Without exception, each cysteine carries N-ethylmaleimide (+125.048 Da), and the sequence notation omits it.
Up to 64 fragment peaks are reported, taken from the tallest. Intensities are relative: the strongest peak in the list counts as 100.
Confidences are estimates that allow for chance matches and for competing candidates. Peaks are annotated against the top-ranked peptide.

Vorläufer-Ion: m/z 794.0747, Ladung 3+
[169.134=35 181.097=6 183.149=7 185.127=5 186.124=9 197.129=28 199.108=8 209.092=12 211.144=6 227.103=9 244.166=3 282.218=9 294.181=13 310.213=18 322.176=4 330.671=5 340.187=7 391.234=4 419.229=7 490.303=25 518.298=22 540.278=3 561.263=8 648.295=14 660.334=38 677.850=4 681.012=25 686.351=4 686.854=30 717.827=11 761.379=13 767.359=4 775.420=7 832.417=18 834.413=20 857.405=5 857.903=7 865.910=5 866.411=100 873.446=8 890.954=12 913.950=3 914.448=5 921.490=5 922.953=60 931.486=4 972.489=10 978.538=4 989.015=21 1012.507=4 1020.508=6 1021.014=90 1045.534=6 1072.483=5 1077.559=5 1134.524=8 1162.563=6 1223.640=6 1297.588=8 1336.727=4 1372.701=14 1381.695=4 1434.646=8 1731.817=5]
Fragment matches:
- 185.13: y1+ +R(+10.01)
- 660.33: y5+
- 330.67: y5++
- 873.45: y8+ +GGV
- 1134.52: y10+ +NM(+15.99)
- 1297.59: y11+ +Y
- 1434.65: y12+ +H
- 717.83: y12++
- 767.36: y13++ +V
- 1731.82: y15+ +PT
- 866.41: y15++
- 922.95: y16++ +L
- 972.49: y17++ +V
- 1021.01: y18++ +P
- 681.01: y18+++
- 1077.56: y19++ +I
- 227.10: b2+ +EP
- 340.19: b3+ +I
- 834.41: y15-CH4SO++
- 857.41: y15-H2O++
- 857.90: y15-NH3++
- 890.95: y16-CH4SO++
- 913.95: y16-H2O++
- 914.45: y16-NH3++
- 989.02: y18-CH4SO++
- 1012.51: y18-NH3++
- 209.09: b2-H2O+
- 322.18: b3-H2O+
- 419.23: b4-H2O+
- 518.30: b5-H2O+
- 199.11: a2+
- 169.13: internal PV-CO
- 183.15: internal PI-CO
- 197.13: internal PV
- 211.14: internal PI
- 310.21: internal IPV
Ranked matches:
1. EPIPVLPTVHYNM(+15.99)GGVPTNYR(+10.01), confident
Theoretical neutral mass: 2379.1921 Da
Matched intensity: 73%
Protein: Succinate dehydrogenase [ubiquinone] flavoprotein subunit, mitochondrial (SdhA, Q94523)
Residues: 395-415

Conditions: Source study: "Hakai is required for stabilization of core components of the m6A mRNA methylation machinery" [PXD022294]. Source species: Drosophila melanogaster. Experimental condition: strain: S2R+; material: cells; silac mix: Hakai knockdown (heavy) vs lacZ control knockdown (light), forward. enzyme=trypsin. These are HCD spectra acquired on Q Exactive Plus.